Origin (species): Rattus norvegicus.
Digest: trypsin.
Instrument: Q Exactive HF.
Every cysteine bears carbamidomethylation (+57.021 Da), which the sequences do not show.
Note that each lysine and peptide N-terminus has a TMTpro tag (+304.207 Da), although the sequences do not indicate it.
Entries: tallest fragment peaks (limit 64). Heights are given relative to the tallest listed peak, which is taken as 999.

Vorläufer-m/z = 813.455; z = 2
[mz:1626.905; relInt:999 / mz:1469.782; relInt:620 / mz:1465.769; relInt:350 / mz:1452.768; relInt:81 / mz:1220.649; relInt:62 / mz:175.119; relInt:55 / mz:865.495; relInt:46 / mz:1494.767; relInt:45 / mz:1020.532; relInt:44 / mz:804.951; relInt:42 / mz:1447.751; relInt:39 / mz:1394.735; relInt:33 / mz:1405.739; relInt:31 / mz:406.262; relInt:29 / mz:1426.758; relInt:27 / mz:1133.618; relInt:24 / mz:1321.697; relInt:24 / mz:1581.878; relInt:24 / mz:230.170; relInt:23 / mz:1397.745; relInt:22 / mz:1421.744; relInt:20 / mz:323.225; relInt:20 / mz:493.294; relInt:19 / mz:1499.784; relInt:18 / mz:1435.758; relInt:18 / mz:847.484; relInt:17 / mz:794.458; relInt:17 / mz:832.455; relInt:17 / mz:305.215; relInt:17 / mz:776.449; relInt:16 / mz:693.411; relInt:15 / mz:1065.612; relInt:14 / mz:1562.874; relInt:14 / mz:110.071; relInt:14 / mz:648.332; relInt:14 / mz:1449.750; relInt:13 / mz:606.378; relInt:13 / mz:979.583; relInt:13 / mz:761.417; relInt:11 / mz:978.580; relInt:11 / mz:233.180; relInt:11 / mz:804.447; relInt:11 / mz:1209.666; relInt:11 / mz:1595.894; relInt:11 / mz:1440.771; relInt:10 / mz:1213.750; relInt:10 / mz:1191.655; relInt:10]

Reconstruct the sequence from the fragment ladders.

The precursor m/z of 813.455 at charge 2+ translates to a neutral mass of 1624.895 Da.

Here is the y series, read from the C-terminus and starting from water plus a proton (19.018):
y1 175.119: +156.101 = R
y ion 648.332: +473.213 = an unresolved gap
y ion 761.417: +113.085 = L/I
y ion 832.455: +71.038 = A
y ion 1020.532: +188.077 = possibly G + M, or S + T
y ion 1133.618: +113.086 = L/I
y ion 1220.649: +87.031 = S
Difference between MH+ and the last y ion: 405.25 = T with the terminal +304.21

b series, N-terminal residue first, counted from a proton (1.007):
b1 406.262: +405.255 = T with the terminal +304.21
b2 493.294: +87.032 = S
b3 606.378: +113.084 = L/I
b4 693.411: +87.033 = S
b5 794.458: +101.047 = T
b6 865.495: +71.037 = A
b7 978.580: +113.085 = L/I
b8 1065.612: +87.032 = S
b10 1209.666: +144.054 = possibly G + S
What remains between the final b ion and the whole peptide (MH+, less water)? 398.23 = an unresolved gap

Across the two ladders, b 1209.666 to the complement of y 175.119: 242.13 = possibly E + L/I

Sequence with mass gaps: TSLSTALS[144.054][242.13]R. Any L could be I.

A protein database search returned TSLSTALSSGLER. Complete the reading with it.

- SG: calculated 144.053, observed 144.054
- LE: calculated 242.127, observed 242.13
Its calculated mass is 1624.896 Da, and the precursor gives 1624.895.

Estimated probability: 0.99
Fragment ions: 1220.649 -> y12, 175.119 -> y1, 865.495 -> b6, 1020.532 -> y10, 406.262 -> b1, 1133.618 -> y11, 493.294 -> b2, 847.484 -> b6-H2O, 794.458 -> b5, 832.455 -> y8, 305.215 -> intact tag, 776.449 -> b5-H2O, 693.411 -> b4, 1065.612 -> b8, 648.332 -> y6, 606.378 -> b3, 979.583 -> b7 iso1, 761.417 -> y7, 978.580 -> b7, 804.447 -> precursor-H2O^2+, 1209.666 -> b10, 1191.655 -> b10-H2O